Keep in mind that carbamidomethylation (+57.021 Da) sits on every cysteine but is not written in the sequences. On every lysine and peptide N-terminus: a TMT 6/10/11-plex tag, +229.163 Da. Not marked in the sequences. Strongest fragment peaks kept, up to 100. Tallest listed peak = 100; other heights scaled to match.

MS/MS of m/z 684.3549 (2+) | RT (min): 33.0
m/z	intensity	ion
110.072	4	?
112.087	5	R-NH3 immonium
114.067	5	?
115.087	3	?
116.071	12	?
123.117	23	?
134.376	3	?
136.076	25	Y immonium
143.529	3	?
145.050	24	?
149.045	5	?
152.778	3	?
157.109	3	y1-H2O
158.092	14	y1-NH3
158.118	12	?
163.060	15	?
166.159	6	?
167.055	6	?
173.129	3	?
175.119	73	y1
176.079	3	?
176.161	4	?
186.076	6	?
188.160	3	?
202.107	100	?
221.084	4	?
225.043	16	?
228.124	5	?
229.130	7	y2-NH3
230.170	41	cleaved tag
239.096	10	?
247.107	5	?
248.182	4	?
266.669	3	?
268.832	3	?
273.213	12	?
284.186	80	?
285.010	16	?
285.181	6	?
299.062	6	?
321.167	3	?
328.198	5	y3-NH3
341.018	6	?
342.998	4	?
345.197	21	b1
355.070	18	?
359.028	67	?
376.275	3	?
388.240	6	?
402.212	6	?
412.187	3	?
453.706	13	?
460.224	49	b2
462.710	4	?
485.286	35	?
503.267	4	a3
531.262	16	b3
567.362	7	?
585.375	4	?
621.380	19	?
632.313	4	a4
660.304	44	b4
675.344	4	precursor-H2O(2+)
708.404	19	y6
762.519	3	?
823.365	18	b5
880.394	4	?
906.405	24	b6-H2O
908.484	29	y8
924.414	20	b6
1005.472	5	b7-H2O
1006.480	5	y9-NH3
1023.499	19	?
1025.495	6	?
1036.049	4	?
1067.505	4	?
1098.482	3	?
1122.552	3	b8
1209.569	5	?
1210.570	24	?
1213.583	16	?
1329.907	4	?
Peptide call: DDAEYTVVAR (prob. 99%)
PTMs: only the fixed ones
Monoisotopic mass: 1366.6931 Da
Error: +1.5 ppm
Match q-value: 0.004
Measured neutral mass: 1366.695 Da
Specificity: one end was not made by the enzyme
Stretches of unproven order: none

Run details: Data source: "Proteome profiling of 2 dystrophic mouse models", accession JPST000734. Origin (species): Mus musculus. The sample: strain: C57BL/6 background; material: tibialis anterior muscle; health: mixed: healthy and Duchenne muscular dystrophy models; multiplexed genotypes: wild type, mdx, mdx52 (3 mice each); fraction: IEF fraction 10. Protease for the digest: trypsin. MS instrument: Q Exactive | fragmentation: HCD.